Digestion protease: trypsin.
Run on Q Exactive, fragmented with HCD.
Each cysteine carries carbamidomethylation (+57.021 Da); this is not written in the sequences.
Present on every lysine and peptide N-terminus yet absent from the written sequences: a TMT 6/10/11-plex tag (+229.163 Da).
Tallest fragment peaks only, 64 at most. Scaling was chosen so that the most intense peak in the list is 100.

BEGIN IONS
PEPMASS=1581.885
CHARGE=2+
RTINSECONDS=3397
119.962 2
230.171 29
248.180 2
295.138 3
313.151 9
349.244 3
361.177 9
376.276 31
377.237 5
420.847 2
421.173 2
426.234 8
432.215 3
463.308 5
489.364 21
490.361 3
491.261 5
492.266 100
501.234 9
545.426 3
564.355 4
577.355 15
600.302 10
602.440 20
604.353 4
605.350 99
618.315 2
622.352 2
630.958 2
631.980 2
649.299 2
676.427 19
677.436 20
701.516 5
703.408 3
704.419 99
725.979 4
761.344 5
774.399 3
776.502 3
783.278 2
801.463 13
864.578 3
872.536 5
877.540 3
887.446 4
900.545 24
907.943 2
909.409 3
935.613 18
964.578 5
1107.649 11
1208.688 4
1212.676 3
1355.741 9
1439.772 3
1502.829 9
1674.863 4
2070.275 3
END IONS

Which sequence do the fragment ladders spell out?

Precursor at m/z 1581.885 and 2+, hence neutral mass 3161.755 Da.

y ladder (C-terminus first), start = water + proton (19.018):
y1 376.276: +357.258 = K(+229.16)
y2 489.364: +113.088 = L/I
y3 602.440: +113.076 = L/I
y4 701.516: +99.076 = V
y5 864.578: +163.062 = Y
y6 935.613: +71.035 = A
y8 1107.649: +172.036 = possibly D + G (order not shown)
y9 1208.688: +101.039 = T
y11 1502.829: +294.141 = maybe F + F
y13 1674.863: +172.034 = possibly D + G (order not shown)
Last y ion to MH+: 1487.90 = a stretch of undetermined residues

Reading from the N-terminal end, the b series starts at a proton (1.007):
b1 377.237: +376.230 = F with the terminal +229.16
b2 492.266: +115.029 = D
b3 605.350: +113.084 = L/I
b4 704.419: +99.069 = V
b5 801.463: +97.044 = P
b6 900.545: +99.082 = V
b? 1212.676: +312.131 = a stretch of undetermined residues

Joining the ladders at b 1212.676 and y 1674.863: 276.23 = a stretch of undetermined residues

These steps get as far as FDLVPV[312.131 Da][276.23 Da][172.034 Da][294.141 Da]T[172.036 Da]AYVLLK, leaving the gaps open. I and L are not distinguished.

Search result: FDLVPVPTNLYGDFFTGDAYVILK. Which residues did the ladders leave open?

- PTN: calculated 312.143, observed 312.131
- LY: calculated 276.147, observed 276.23
- GD: calculated 172.048, observed 172.034
- FF: calculated 294.137, observed 294.141
- GD: calculated 172.048, observed 172.036
Whole peptide: calculated 3161.709 Da, measured 3161.755.

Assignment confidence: 0.90
Ions assigned: 376.276 (y1), 489.364 (y2), 602.440 (y3), 701.516 (y4), 864.578 (y5), 935.613 (y6), 1107.649 (y8), 1208.688 (y9), 1502.829 (y11), 1674.863 (y13), 377.237 (b1), 492.266 (b2), 605.350 (b3), 704.419 (b4), 801.463 (b5), 900.545 (b6), 1212.676 (b9), 349.244 (a1), 577.355 (a3), 676.427 (a4), 295.138 (int. PTN-H2O), 313.151 (int. PTN), 421.173 (int. FTGD), 426.234 (int. PTNL), 622.352 (int. PVPTNL), 230.171 (cleaved tag)